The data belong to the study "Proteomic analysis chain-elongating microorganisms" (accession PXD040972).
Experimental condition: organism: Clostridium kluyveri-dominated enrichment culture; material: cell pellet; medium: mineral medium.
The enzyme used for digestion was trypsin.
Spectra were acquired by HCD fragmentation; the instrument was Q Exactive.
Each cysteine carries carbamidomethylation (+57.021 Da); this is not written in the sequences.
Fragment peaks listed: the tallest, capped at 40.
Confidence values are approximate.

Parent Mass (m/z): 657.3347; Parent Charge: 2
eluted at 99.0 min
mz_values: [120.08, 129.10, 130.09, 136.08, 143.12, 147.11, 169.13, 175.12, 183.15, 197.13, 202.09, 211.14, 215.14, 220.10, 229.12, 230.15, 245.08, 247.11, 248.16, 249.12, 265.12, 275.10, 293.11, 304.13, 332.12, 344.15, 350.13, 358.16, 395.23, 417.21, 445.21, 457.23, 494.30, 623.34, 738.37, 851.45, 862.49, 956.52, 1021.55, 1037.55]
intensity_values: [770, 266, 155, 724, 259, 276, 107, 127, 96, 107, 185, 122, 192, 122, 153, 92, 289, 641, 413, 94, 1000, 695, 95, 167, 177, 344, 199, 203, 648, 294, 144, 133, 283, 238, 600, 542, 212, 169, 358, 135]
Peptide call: EYGLIDEVFTK (confident, 99%)
Modified residues: none
Theoretical neutral mass: 1312.6551 Da
Precursor error: -0.2 ppm
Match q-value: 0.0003
Assigned peaks: 120.08 is immonium F | 129.10 is y1-H2O | 130.09 is y1-NH3 | 136.08 is immonium Y | 147.11 is y1 | 229.12 is internal ID | 230.15 is y2-H2O | 245.08 is internal DE | 248.16 is y2 | 249.12 is internal FT | 265.12 is a2 | 275.10 is b2-H2O | 293.11 is b2 | 332.12 is b3-H2O | 344.15 is internal DEV | 350.13 is b3 | 358.16 is internal IDE | 395.23 is y3 | 445.21 is b4-H2O | 457.23 is internal IDEV | 494.30 is y4 | 623.34 is y5 | 738.37 is y6 | 851.45 is y7 | 1021.55 is y9